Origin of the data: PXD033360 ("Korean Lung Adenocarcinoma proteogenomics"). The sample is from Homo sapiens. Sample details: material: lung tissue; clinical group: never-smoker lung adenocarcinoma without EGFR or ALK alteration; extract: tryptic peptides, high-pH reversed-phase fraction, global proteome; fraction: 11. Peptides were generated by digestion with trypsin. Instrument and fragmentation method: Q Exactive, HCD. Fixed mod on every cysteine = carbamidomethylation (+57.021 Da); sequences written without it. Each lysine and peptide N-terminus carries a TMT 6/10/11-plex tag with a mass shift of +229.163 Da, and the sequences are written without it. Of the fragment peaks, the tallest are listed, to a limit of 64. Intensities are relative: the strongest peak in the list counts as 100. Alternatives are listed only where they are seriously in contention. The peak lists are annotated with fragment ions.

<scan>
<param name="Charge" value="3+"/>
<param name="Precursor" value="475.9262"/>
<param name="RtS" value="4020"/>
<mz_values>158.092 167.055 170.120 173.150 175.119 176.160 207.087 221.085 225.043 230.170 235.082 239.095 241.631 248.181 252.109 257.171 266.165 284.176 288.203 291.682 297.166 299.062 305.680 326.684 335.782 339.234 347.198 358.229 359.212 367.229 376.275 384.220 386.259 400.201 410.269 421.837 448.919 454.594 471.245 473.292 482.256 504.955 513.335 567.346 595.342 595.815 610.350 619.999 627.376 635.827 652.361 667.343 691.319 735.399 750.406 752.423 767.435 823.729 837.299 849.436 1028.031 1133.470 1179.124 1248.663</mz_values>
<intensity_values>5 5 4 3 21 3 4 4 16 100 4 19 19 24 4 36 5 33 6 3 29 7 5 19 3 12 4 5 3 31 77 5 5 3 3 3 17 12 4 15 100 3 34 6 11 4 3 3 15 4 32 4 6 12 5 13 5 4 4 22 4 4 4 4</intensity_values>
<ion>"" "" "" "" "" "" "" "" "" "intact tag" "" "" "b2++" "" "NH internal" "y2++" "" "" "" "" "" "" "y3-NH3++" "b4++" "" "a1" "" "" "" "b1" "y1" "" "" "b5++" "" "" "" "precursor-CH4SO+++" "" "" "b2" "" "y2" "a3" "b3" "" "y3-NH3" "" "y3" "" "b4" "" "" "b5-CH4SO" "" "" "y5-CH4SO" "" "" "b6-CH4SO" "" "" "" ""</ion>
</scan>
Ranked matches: {"HDIGM(+15.99)NHK": "99%"}
Mods: oxidation on M5; Chemical formula: C55[13C]8H102N16[15N]2O17S; Theoretical neutral mass: 1424.7600 Da; Share of listed intensity explained: 63%; Cleavages seen: 7 of 7; Protein match: Protein NDRG1 (NDRG1, Q92597); Position in protein: 63-70; Observed mass: 1424.757 Da; Cleavage: one end was not made by the enzyme